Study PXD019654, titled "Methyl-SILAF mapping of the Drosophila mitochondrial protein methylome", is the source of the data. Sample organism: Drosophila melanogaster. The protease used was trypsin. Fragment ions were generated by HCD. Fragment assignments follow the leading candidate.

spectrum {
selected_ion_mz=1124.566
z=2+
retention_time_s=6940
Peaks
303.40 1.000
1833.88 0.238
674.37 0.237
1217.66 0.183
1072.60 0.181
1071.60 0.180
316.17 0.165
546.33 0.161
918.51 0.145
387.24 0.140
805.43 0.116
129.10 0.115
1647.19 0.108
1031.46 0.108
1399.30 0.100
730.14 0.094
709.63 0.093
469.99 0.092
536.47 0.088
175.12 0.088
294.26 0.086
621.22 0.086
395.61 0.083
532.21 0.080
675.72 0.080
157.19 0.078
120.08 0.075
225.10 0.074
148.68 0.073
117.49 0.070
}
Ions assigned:
  546.33 y5
  805.43 y7 +C(cam)V
  918.51 y8 +I
  1217.66 y11 +AEV
  1833.88 y17
  316.17 b3 +FPA
  1031.46 b10
  129.10 y1-H2O
  120.08 Imm-F
Ranking:
1. FPAVGGNEC(cam)VAEVIC(cam)VGDKVK 0.90
PTMs: carbamidomethylation on C9 and carbamidomethylation on C15
Theoretical neutral mass: 2247.1028 Da
Intensity explained: 30%
Bond coverage: 6 of 20